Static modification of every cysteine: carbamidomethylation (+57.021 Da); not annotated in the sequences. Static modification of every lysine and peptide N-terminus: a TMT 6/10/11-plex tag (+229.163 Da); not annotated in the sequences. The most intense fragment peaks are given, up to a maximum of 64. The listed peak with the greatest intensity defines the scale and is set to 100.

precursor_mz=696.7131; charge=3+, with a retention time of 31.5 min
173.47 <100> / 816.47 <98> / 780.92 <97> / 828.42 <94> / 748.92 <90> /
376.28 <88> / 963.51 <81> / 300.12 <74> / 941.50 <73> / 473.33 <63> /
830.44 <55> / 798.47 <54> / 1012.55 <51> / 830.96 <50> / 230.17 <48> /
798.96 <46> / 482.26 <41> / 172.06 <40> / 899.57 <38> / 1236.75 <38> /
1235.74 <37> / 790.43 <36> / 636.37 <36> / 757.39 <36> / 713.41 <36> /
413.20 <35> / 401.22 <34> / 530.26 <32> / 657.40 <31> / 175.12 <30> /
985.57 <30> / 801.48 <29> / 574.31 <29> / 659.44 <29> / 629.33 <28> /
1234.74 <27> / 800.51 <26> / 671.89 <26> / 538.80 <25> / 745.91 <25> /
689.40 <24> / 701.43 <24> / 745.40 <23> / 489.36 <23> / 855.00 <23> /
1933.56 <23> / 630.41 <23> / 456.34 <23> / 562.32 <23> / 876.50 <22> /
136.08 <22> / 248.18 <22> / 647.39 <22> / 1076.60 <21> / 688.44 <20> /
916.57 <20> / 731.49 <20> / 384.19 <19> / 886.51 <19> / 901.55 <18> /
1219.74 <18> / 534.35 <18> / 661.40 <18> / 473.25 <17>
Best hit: LLSSADM(ox)LALAQVEPER 99%
Modified residues: oxidation on M7; Molecular formula: C87[13C]4H155N22[15N]O30S; Error: +1.9 ppm; Cleavages seen: 13 of 16; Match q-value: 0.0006; Protein match: Granulins domain-containing protein (CHLRE_05g247851v5, A8I5R9); Protein positions: 22-38; Taxon: Chlamydomonas reinhardtii; Cleavage: one end was not made by the enzyme; Stretches of unproven order: L1-L2, P15-E16
Explained peaks:
175.12: y1
230.17: whole tag
384.19: y3-NH3
401.22: y3
456.34: b2
530.26: y4
629.33: y5
630.41: b4
701.43: b5
757.39: y6
798.47: b6-H2O
816.47: b6
828.42: y7
941.50: y8
963.51: b7
1012.55: y9
1076.60: b8

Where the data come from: Species: Chlamydomonas reinhardtii. Sample details: material: extracellular vesicles from culture medium. Digest: trypsin. Measured on Orbitrap Fusion (HCD).